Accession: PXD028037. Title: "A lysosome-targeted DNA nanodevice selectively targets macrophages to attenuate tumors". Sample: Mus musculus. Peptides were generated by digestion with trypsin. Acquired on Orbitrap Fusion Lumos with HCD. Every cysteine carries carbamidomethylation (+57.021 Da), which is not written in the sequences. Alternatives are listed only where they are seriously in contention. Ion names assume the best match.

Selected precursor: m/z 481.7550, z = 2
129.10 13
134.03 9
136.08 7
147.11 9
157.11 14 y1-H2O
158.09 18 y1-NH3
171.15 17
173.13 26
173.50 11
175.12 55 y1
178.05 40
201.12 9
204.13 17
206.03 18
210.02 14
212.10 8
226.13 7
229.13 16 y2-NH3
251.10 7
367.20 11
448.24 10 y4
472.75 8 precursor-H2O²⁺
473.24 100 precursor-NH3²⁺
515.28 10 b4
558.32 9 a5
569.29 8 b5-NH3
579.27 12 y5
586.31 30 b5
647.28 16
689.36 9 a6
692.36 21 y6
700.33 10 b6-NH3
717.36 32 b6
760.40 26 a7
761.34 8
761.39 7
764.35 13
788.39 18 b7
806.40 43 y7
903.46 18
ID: RNLMAMAR
Probability correct: 99%
Alternatives: nothing close
Modifications: none | Monoisotopic mass: 961.4950 Da | Precursor mass error: +0.5 ppm | Bonds covered: 7 of 7 | Stretches of unproven order: none